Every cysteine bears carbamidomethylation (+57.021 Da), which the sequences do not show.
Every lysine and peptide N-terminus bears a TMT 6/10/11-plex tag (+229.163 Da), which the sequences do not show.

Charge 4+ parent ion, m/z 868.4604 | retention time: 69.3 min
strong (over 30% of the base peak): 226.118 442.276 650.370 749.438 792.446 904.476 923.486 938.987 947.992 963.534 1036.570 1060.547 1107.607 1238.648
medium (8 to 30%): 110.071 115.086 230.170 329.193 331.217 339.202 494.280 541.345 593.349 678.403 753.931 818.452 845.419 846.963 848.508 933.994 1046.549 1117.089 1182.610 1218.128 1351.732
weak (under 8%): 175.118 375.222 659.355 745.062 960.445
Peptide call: TYVGVVDGEKEGDSPQLMAIMNHVLGPR
Confidence: 0.99
PTMs: only the fixed ones
Formula: C146[13C]8H250N38[15N]2O46S2
Mass error: +0.6 ppm
Share of listed intensity explained: 93%
Bond coverage: 23 of 27
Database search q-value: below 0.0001
From protein: Villin-1 (Vil1, Q62468)
Location: 206-233
Taxon: Mus musculus
What each peak is: imm H = 110.071, y1 = 175.118, int PQ = 226.118, intact tag = 230.170, y3 = 329.193, b1 = 331.217, int PQL = 339.202, y4 = 442.276, b2 = 494.280, y5 = 541.345, b3 = 593.349, b4 = 650.370, int DGEK = 659.355, y6 = 678.403, b5 = 749.438, b10²⁺ = 753.931, y7 = 792.446, b11²⁺ = 818.452, b12²⁺ = 846.963, b6 = 848.508, b13²⁺ = 904.476, y8 = 923.486, b14-H2O²⁺ = 938.987, b14²⁺ = 947.992, b7 = 963.534, y9 = 1036.570, b16²⁺ = 1060.547, y10 = 1107.607, b17²⁺ = 1117.089, b18²⁺ = 1182.610, b19²⁺ = 1218.128, y11 = 1238.648, y12 = 1351.732

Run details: Species sampled: Mus musculus. Experimental condition: strain: C57BL/6N; sex: male and female mixed in TMT set. Enzyme used for proteolysis: trypsin. Instrument: Orbitrap Exploris 240; fragmentation: HCD.